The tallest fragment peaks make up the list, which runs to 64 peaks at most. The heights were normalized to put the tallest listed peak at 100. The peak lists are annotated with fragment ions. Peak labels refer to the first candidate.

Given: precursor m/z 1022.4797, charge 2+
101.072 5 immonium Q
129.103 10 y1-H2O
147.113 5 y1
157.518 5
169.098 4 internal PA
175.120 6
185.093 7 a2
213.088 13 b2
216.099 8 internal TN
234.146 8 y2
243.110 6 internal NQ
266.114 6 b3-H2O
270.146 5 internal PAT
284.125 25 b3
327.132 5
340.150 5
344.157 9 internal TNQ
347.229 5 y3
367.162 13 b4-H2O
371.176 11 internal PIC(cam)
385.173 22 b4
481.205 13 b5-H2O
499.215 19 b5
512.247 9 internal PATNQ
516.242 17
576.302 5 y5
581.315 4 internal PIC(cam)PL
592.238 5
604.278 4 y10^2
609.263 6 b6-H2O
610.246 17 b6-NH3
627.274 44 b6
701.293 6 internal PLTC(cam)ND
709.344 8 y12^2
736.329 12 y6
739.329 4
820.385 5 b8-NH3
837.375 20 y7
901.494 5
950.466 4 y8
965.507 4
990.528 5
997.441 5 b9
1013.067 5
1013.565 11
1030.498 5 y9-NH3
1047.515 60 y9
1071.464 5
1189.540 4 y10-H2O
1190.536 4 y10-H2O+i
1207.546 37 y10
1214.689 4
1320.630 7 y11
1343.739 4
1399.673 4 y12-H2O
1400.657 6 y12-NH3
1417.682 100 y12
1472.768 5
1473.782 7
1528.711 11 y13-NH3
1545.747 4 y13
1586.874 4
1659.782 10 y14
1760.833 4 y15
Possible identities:
1) DPATNQPIC(cam)PLTC(cam)NDLSK (99%)
Formula: C84H138N24O31S2
Theoretical neutral mass: 2042.9401 Da
Precursor mass error: +2.3 ppm
Backbone bonds with an ion: 15 of 17
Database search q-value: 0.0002
Source protein: Mucin-5AC-like (LOC116293413, A0A6P8HLS4)

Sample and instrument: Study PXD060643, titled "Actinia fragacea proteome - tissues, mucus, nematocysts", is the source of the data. Derived from Actinia fragacea. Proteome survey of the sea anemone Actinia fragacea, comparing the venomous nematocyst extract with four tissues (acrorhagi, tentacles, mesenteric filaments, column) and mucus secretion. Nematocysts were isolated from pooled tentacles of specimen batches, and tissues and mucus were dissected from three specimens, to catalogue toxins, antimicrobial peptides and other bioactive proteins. The sample: extract: SDT buffer protein extract, trypsin digest. Peptides were generated by digestion with trypsin. The peptide ions were fragmented by HCD; the mass spectrometer was Q Exactive HF.